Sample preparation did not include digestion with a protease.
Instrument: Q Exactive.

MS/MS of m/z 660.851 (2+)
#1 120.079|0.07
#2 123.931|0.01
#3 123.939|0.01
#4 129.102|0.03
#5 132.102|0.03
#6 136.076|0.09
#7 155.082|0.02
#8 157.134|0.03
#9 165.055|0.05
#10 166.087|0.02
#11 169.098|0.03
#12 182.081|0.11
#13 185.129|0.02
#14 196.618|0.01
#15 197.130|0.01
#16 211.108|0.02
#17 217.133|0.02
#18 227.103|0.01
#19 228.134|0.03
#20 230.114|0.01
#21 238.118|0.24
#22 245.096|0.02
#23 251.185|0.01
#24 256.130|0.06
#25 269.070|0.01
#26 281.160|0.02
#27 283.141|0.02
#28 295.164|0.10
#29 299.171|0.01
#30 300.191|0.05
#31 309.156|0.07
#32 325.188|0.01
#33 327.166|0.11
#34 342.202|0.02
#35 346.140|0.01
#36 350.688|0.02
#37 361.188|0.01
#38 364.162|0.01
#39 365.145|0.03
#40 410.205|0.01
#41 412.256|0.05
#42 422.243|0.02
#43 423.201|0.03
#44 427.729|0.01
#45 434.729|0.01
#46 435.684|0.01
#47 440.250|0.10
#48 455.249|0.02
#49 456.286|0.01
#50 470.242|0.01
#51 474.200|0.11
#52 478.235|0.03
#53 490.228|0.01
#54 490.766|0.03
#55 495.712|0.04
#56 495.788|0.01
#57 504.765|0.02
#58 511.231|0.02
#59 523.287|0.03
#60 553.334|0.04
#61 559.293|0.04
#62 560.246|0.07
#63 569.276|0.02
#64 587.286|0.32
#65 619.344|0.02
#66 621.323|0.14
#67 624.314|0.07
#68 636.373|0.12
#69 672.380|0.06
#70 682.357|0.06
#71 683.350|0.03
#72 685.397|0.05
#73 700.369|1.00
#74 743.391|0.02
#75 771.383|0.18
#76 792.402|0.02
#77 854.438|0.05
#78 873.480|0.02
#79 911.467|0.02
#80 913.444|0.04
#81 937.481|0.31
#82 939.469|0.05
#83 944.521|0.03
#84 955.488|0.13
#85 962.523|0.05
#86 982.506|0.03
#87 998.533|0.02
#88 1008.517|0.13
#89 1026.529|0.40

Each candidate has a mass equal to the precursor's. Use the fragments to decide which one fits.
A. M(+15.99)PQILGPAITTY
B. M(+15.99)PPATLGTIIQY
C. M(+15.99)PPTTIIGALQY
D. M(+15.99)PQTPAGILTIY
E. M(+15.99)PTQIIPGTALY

The answer is E. Matched b and y ions: 2 for A, 2 for B, 2 for C, 5 for D and 11 for E.

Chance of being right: 98%
Fragment annotation: 700.369 b_6+; 1026.529 b_10+; 587.286 b_5+; 937.481 b_9-H2O+; 238.118 int(PGT-H2O); 621.323 y_6+; 955.488 b_9+; 1008.517 b_10-H2O+; 636.373 b_6-CH4SO+; 474.200 b_4+; 327.166 int(PTQ); 182.081 y_1+; 295.164 y_2+; 440.250 int(PTQI); 136.076 imm(Y); 309.156 int(PTQ-H2O); 682.357 b_6-H2O+; 256.130 int(PGT); 962.523 b_10-CH4SO+; 854.438 b_8+; 559.293 a_5+; 553.334 int(PTQII); 683.350 b_6-NH3+; 157.134 int(AL-CO); 523.287 b_5-CH4SO+; 569.276 b_5-H2O+; 155.082 int(PG); 245.096 b_2+; 998.533 a_10+; 185.129 int(AL); 410.205 b_4-CH4SO+; 230.114 int(TQ); 346.140 b_3+